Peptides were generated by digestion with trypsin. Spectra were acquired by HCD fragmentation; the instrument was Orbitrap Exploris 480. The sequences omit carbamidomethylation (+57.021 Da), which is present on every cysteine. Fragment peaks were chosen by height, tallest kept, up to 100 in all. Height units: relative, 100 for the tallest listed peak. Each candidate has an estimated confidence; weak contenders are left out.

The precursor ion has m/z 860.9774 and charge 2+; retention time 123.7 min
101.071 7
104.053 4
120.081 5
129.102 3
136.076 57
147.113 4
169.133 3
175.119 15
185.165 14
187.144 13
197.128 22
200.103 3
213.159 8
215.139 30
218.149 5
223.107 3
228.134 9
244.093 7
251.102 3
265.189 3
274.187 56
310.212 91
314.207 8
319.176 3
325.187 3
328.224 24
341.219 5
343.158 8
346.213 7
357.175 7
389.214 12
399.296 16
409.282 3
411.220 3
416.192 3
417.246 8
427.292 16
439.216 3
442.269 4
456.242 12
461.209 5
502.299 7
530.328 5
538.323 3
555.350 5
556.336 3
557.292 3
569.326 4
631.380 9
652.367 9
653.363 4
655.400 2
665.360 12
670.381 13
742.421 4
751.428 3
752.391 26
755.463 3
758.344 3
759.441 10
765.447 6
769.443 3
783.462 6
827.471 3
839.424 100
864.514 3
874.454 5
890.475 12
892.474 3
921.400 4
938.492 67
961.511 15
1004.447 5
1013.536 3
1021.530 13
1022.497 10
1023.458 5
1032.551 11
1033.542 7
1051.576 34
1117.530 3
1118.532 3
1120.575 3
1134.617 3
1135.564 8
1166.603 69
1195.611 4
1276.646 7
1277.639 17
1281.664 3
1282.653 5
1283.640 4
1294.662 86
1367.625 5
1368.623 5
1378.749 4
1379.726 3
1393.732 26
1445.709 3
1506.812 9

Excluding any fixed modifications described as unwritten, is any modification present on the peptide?
No modification to report.

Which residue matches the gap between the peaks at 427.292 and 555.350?
The difference is 128.058, which corresponds to glutamine (Q), residue mass 128.059.

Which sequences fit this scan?
LTLVQDLVSSYIDVR
Probability correct: 99%

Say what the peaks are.
101.07 -> imm Q, 136.08 -> imm Y, 175.12 -> y1, 185.17 -> int. LV-CO, 187.14 -> a2, 197.13 -> b2-H2O, 213.16 -> int. LV, 215.14 -> b2, 223.11 -> int. SY-CO, 228.13 -> int. VQ, 244.09 -> int. QD, 251.10 -> int. SY, 274.19 -> y2, 310.21 -> b3-H2O, 314.21 -> int. TLV, 328.22 -> b3, 341.22 -> int. LVQ, 343.16 -> int. VQD, 357.18 -> int. QDL, 389.21 -> y3, 399.30 -> a4, 409.28 -> b4-H2O, 427.29 -> b4, 456.24 -> int. LVQD, 502.30 -> y4, 538.32 -> b5-NH3, 555.35 -> b5, 652.37 -> b6-H2O, 665.36 -> y5, 670.38 -> b6, 752.39 -> y6, 755.46 -> a7, 765.45 -> b7-H2O, 783.46 -> b7, 839.42 -> y7, 864.51 -> b8-H2O, 938.49 -> y8, 1051.58 -> y9, 1166.60 -> y10, 1276.65 -> y11-H2O, 1277.64 -> y11-NH3, 1294.66 -> y11, 1393.73 -> y12, 1506.81 -> y13
Probably co-isolated: AAGFNPEAYTLYSYAAMQTIAGAAK, 3+, precursor 860.75. Ions: 147.11 -> y1, 200.10 -> b3, 218.15 -> y2, 417.25 -> y5, 530.33 -> y6, 631.38 -> y7, 758.34 -> b8, 890.48 -> y9, 961.51 -> y10, 1032.55 -> y11, 1195.61 -> y12, 1445.71 -> y14